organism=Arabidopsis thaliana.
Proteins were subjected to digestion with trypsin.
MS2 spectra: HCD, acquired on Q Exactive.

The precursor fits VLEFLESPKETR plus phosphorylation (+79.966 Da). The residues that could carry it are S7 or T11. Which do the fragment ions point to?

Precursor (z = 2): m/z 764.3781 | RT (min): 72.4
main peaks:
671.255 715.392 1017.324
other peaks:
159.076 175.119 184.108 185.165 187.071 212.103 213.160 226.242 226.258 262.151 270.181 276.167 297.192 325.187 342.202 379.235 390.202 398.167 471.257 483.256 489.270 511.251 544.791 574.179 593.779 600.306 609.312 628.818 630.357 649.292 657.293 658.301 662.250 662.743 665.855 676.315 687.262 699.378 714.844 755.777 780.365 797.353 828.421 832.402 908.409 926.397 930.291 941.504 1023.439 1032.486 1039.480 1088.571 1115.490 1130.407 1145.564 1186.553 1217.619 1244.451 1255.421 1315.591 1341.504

A fit to y2 at 276.167 and y5 at 630.357 is obtained with S7 and not with T11. S7 is the site: VLEFLES(ph)PKETR.

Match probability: 0.99
Peaks accounted for:
- 715.392: parent-H3PO4^2
- 185.165: a2
- 714.844: y11^2
- 213.160: b2
- 630.357: y5
- 828.421: y7-H3PO4
- 276.167: y2
- 593.779: y9^2
- 941.504: y8-H3PO4
- 175.119: y1
- 342.202: b3
- 609.312: y10-H3PO4^2
- 544.791: y9-H3PO4^2
- 1217.619: y10-H3PO4
- 658.301: y10^2
- 1088.571: y9-H3PO4
- 1039.480: y8
- 649.292: y10-H2O^2
- 926.397: y7
- 699.378: y6-H3PO4
- 665.855: y11-H3PO4^2
- 1186.553: y9
- 797.353: y6
- 489.270: b4
- 471.257: b4-H2O
- 390.202: LEF internal
- 1315.591: y10